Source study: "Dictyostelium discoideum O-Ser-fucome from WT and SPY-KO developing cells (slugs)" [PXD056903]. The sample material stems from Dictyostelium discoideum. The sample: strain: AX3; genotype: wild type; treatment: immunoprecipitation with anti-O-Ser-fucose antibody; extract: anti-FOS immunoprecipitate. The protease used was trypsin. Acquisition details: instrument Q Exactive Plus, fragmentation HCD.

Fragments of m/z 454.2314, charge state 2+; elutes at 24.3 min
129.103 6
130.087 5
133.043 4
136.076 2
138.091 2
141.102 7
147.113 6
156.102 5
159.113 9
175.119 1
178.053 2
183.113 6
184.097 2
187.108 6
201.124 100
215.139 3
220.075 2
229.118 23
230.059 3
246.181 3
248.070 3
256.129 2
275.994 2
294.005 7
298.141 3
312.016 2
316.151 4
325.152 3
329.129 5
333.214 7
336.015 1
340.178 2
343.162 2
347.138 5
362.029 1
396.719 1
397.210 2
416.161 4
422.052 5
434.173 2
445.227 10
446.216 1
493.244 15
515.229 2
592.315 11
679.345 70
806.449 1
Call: DLSVC[Carbamidomethyl]SVK, probability 99%
Mods: carbamidomethylation on C5
Chemical formula: C37H66N10O14S
Calculated monoisotopic mass: 906.4481 Da
Matched intensity: 83%
Backbone bonds with an ion: 7 of 7
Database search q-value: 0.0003
From protein: Small ribosomal subunit protein eS7 (rps7, Q54I41)
Protein positions: 40-47
Protein's organism: Dictyostelium discoideum
Marked peaks:
m/z 129.103: y(1)-H2O
m/z 130.087: y(1)-NH3
m/z 133.043: immonium C(cam)
m/z 147.113: y(1)
m/z 159.113: internal SV-CO
m/z 187.108: internal SV
m/z 201.124: a(2)
m/z 220.075: internal C[Carbamidomethyl]S-CO
m/z 229.118: b(2)
m/z 230.059: internal C[Carbamidomethyl]S-H2O
m/z 246.181: y(2)
m/z 248.070: internal C[Carbamidomethyl]S
m/z 298.141: b(3)-H2O
m/z 316.151: b(3)
m/z 329.129: internal SVC[Carbamidomethyl]-H2O
m/z 333.214: y(3)
m/z 340.178: y(6) 2+
m/z 347.138: internal SVC[Carbamidomethyl]
m/z 396.719: y(7) 2+
m/z 397.210: b(4)-H2O
m/z 434.173: internal SVC[Carbamidomethyl]S
m/z 445.227: precursor-H2O 2+
m/z 493.244: y(4)
m/z 592.315: y(5)
m/z 679.345: y(6)